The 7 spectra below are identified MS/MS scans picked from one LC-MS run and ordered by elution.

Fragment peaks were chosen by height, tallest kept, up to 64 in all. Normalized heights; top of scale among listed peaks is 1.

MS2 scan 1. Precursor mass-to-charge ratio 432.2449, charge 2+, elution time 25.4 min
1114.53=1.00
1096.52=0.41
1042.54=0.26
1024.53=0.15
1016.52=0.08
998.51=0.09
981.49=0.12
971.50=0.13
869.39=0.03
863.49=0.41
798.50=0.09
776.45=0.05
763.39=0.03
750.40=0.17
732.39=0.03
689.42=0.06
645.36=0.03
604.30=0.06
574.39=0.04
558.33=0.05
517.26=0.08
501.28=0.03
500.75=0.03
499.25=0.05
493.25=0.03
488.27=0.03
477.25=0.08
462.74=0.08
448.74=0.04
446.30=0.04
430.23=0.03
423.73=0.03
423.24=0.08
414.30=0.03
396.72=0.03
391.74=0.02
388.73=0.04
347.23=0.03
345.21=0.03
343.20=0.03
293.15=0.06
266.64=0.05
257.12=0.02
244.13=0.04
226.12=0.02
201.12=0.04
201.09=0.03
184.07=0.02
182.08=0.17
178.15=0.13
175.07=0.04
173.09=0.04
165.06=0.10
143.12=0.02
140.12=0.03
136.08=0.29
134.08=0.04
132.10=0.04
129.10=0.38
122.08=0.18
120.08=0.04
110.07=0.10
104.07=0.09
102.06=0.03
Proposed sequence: SSDKVSKL
Estimated probability: 90%
Alternative assignments: none in contention
Formula: C36H66N10O14; Precursor mass error: -0.9 ppm; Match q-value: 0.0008; Precursor neutral mass: 862.475 Da; Residues the ladder does not order: none
Ion assignments: 132.10 -> y1, 175.07 -> b2, 201.09 -> b4-NH3²⁺, 345.21 -> y6²⁺, 347.23 -> y3, 388.73 -> y7²⁺, 423.24 -> precursor-H2O²⁺, 423.73 -> precursor-NH3²⁺, 446.30 -> y4, 499.25 -> b5-H2O, 517.26 -> b5, 574.39 -> y5, 604.30 -> b6, 689.42 -> y6, 732.39 -> b7, 776.45 -> y7, 863.49 -> precursor

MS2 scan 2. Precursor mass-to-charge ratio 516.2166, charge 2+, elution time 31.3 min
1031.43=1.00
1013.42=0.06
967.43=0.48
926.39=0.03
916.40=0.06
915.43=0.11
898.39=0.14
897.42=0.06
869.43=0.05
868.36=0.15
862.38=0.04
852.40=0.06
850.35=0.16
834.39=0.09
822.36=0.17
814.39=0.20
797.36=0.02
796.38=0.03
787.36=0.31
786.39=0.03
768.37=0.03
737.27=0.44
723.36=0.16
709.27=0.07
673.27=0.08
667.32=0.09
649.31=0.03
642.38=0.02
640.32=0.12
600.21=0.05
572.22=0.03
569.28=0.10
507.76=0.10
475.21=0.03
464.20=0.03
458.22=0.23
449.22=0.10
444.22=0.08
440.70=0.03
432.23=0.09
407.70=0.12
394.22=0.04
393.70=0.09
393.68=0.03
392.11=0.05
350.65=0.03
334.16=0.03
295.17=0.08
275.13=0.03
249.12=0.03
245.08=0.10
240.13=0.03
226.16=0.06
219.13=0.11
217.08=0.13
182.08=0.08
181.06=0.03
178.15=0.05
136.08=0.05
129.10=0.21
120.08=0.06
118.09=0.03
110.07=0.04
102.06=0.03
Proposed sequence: DEM(+15.99)AHHLY
Estimated probability: 99%
Alternative assignments: none in contention
Formula: C44H62N12O15S; Precursor mass error: +0.8 ppm; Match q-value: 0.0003; Precursor neutral mass: 1030.419 Da; Residues the ladder does not order: none
Ion assignments: 102.06 -> Imm-E, 110.07 -> Imm-H, 136.08 -> Imm-Y, 182.08 -> y1, 217.08 -> a2, 245.08 -> b2, 295.17 -> y2, 392.11 -> b3, 432.23 -> y3, 569.28 -> y4, 572.22 -> a5, 600.21 -> b5, 640.32 -> y5, 673.27 -> b6-CH4SO, 709.27 -> a6, 723.36 -> y6-CH4SO, 737.27 -> b6, 787.36 -> y6, 822.36 -> a7, 850.35 -> b7, 852.40 -> y7-CH4SO, 898.39 -> y7-H2O, 916.40 -> y7, 1031.43 -> precursor

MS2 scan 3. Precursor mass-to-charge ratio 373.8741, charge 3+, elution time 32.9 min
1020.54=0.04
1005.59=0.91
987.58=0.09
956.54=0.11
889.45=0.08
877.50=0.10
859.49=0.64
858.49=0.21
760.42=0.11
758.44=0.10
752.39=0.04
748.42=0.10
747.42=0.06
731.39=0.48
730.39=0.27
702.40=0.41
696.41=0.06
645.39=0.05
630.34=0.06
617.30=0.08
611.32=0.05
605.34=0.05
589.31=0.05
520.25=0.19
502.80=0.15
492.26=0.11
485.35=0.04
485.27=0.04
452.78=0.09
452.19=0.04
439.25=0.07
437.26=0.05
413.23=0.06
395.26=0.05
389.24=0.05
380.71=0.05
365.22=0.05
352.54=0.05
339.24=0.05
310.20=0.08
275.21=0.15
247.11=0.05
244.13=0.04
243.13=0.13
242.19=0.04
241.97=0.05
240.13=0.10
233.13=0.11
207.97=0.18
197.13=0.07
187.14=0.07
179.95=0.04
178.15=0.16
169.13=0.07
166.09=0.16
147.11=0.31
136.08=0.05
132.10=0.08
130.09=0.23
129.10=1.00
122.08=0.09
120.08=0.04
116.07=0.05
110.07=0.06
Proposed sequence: VM(+15.99)LDKQKEL
Estimated probability: 90%
Alternative assignments: none in contention
Formula: C48H86N12O16S; Precursor mass error: -0.1 ppm; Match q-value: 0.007; Precursor neutral mass: 1118.600 Da; Residues the ladder does not order: K5-Q6, K7-E8
Ion assignments: 132.10 -> y1, 243.13 -> y2-H2O, 247.11 -> b2, 352.54 -> precursor-CH4SO³⁺, 380.71 -> y6²⁺, 389.24 -> y3, 437.26 -> y7²⁺, 645.39 -> y5, 760.42 -> y6, 956.54 -> y8-CH4SO, 1020.54 -> y8

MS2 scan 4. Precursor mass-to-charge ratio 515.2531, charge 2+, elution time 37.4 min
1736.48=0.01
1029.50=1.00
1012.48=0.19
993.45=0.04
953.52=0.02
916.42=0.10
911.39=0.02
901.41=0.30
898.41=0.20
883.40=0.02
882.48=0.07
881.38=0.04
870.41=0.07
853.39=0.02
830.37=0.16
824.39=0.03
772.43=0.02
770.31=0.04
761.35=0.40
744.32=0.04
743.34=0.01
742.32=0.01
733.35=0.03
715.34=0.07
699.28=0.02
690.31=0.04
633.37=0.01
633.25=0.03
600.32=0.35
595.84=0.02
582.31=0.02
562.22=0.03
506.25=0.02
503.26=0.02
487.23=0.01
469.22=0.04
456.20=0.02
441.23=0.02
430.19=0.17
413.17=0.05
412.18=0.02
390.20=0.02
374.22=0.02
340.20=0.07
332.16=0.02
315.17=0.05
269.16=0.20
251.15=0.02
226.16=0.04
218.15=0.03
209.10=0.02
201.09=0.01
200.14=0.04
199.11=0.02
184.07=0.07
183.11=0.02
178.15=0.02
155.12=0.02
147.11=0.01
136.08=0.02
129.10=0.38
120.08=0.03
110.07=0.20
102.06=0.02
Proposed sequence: KADDPYAHL
Estimated probability: 99%
Alternative assignments: none in contention
Formula: C46H68N12O15; Precursor mass error: -1.0 ppm; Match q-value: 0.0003; Precursor neutral mass: 1028.492 Da; Residues the ladder does not order: none
Ion assignments: 110.07 -> Imm-H, 136.08 -> Imm-Y, 183.11 -> b2-NH3, 200.14 -> b2, 209.10 -> internal-AH, 251.15 -> y2-H2O, 269.16 -> y2, 315.17 -> b3, 332.16 -> internal-PYA, 340.20 -> y3, 412.18 -> b4-H2O, 413.17 -> b4-NH3, 430.19 -> b4, 469.22 -> internal-PYAH, 503.26 -> y4, 506.25 -> precursor-H2O²⁺, 600.32 -> y5, 690.31 -> b6, 715.34 -> y6, 733.35 -> a7, 743.34 -> b7-H2O, 744.32 -> b7-NH3, 761.35 -> b7, 830.37 -> y7, 870.41 -> a8, 881.38 -> b8-NH3, 883.40 -> y8-H2O, 898.41 -> b8, 901.41 -> y8, 1029.50 -> precursor

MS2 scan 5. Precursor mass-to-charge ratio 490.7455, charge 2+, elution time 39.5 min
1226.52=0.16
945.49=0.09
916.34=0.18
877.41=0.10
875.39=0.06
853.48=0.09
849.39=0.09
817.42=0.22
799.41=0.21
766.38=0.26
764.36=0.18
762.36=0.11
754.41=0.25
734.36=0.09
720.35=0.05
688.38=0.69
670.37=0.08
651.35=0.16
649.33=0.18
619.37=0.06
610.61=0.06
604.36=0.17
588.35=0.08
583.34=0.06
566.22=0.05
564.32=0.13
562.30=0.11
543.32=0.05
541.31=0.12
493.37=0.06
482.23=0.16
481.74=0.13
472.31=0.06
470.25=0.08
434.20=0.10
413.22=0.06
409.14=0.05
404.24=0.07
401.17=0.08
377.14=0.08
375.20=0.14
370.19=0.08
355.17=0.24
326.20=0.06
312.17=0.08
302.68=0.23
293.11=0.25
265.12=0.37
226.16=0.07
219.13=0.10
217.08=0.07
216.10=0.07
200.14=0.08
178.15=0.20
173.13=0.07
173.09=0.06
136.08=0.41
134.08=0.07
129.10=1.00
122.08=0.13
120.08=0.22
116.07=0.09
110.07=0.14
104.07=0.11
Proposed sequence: YEFKGHSL
Estimated probability: 99%
Alternative assignments: none in contention
Formula: C46H65N11O13; Precursor mass error: +0.1 ppm; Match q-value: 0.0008; Precursor neutral mass: 979.476 Da; Residues the ladder does not order: G5-H6
Ion assignments: 110.07 -> Imm-H, 120.08 -> Imm-F, 136.08 -> Imm-Y, 219.13 -> y2, 265.12 -> a2, 293.11 -> b2, 413.22 -> y4, 470.25 -> internal-FKGH, 481.74 -> precursor-H2O²⁺, 482.23 -> precursor-NH3²⁺, 541.31 -> y5, 670.37 -> y6-H2O, 688.38 -> y6, 734.36 -> a6, 762.36 -> b6, 799.41 -> y7-H2O, 817.42 -> y7, 849.39 -> b7

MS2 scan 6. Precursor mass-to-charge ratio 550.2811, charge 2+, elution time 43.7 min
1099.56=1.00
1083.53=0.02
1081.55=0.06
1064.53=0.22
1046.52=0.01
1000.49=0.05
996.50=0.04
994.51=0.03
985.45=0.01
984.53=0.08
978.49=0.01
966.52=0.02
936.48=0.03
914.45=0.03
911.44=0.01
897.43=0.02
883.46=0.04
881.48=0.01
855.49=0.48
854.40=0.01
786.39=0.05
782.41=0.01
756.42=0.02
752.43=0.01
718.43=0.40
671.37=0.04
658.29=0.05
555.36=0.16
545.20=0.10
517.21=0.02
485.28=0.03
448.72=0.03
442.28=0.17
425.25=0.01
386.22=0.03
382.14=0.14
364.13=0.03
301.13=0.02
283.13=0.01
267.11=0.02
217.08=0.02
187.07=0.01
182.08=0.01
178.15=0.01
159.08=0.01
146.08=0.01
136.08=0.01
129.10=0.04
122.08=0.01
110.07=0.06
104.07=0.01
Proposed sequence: DEHYIPRAV
Estimated probability: 99%
Alternative assignments: none in contention
Formula: C49H74N14O15; Precursor mass error: +1.7 ppm; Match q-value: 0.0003; Precursor neutral mass: 1098.548 Da; Residues the ladder does not order: P6-R7, A8-V9
Ion assignments: 110.07 -> Imm-H, 136.08 -> Imm-Y, 217.08 -> a2, 267.11 -> internal-EH, 301.13 -> internal-HY, 364.13 -> b3-H2O, 382.14 -> b3, 425.25 -> y4-NH3, 442.28 -> y4, 517.21 -> a4, 545.20 -> b4, 555.36 -> y5, 658.29 -> b5, 718.43 -> y6, 855.49 -> y7, 911.44 -> b7, 966.52 -> y8-H2O, 984.53 -> y8, 1099.56 -> precursor
Likely also present: GEQDWVNRP (2+), giving 187.07 -> b2, 386.22 -> y3, 485.28 -> y4, 671.37 -> y5, 786.39 -> y6, 914.45 -> y7, 985.45 -> b8

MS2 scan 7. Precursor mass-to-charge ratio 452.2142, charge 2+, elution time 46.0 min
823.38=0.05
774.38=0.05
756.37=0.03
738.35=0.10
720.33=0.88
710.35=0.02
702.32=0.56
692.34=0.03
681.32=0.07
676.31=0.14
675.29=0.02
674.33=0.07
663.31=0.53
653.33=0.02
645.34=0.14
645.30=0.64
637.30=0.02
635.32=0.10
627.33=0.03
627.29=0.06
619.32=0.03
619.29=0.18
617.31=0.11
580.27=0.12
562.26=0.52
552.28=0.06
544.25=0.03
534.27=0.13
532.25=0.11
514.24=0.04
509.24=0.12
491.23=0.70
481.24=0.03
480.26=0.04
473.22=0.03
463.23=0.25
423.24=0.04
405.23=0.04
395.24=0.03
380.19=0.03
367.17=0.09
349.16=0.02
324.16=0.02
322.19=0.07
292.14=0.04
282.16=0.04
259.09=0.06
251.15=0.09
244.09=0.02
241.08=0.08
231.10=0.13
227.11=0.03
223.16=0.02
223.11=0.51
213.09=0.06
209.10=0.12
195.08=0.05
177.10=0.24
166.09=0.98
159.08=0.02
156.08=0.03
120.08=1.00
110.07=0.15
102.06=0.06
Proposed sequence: EEIHATGF
Estimated probability: 99%
Alternative assignments: none in contention
Formula: C40H58N10O14; Precursor mass error: +0.5 ppm; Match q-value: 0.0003; Precursor neutral mass: 902.414 Da; Residues the ladder does not order: none
Ion assignments: 102.06 -> a1, 110.07 -> Imm-H, 120.08 -> Imm-F, 159.08 -> internal-TG, 166.09 -> y1, 209.10 -> internal-HA, 223.11 -> y2, 223.16 -> internal-IH-CO, 231.10 -> a2, 241.08 -> b2-H2O, 251.15 -> internal-IH, 259.09 -> b2, 322.19 -> internal-IHA, 324.16 -> y3, 367.17 -> internal-HATG, 380.19 -> internal-EIH, 423.24 -> internal-IHAT, 481.24 -> a4, 491.23 -> b4-H2O, 509.24 -> b4, 514.24 -> y5-H2O, 532.25 -> y5, 552.28 -> a5, 562.26 -> b5-H2O, 580.27 -> b5, 627.33 -> y6-H2O, 645.34 -> y6, 653.33 -> a6, 663.31 -> b6-H2O, 681.32 -> b6, 710.35 -> a7, 720.33 -> b7-H2O, 738.35 -> b7, 756.37 -> y7-H2O, 774.38 -> y7

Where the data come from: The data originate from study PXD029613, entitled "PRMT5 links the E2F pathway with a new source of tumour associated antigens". Taxon: Homo sapiens. Immunopeptidomics of HLA class I peptides from HCT116 colon cancer cells treated with the PRMT5 inhibitor T1-44 or DMSO vehicle. The aim is to find retained-intron-derived peptides presented on MHC class I after PRMT5 inhibition. Sample conditions: strain: HCT116; material: colon cancer cells. Enzyme: none (no digestion step). Recorded on Orbitrap Fusion Lumos.